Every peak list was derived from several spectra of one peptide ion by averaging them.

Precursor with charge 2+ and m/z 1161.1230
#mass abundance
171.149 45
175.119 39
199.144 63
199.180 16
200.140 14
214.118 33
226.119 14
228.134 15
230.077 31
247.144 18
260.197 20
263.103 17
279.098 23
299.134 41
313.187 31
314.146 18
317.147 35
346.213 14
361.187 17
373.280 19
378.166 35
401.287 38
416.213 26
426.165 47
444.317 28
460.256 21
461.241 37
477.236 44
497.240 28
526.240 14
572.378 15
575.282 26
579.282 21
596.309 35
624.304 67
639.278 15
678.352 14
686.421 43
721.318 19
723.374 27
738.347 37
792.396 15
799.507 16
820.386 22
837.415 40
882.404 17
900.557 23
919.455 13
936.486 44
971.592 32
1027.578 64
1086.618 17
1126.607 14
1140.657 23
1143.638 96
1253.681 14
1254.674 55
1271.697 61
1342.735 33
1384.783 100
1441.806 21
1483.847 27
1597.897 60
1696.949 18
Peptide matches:
- VVYDFVN(+0.98)VIQGDATLNQALIK - very strong
PTMs: deamidation on N7; Molecular formula: C106H169N25O33; Cleavages seen: 17 of 20; Protein's organism: Escherichia coli; Order taken from the database: Y3-D4, I20-K21
Explained peaks: y2 = 260.20, y3 = 373.28, y4 = 444.32, y5 = 572.38, y6 = 686.42, y7 = 799.51, y8 = 900.56, y9 = 971.59, y10 = 1086.62, y11 = 1143.64, y12 = 1271.70, y13 = 1384.78, y14 = 1483.85, b2 = 199.14, b4 = 477.24, b5 = 624.30, b6 = 723.37, y11-NH3 = 1126.61, y12-H2O = 1253.68, y12-NH3 = 1254.67, b7-H2O = 820.39, b8-H2O = 919.46, a2 = 171.15, a5 = 596.31, internal LN-CO = 200.14, internal LN = 228.13, internal FV = 247.14, internal DF = 263.10, internal YD = 279.10, internal QAL = 313.19, internal NQA = 314.15, internal VYD = 378.17, internal YDF = 426.17, internal FVN(+0.98)V = 461.24

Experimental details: The sample material stems from Escherichia coli. These are HCD spectra.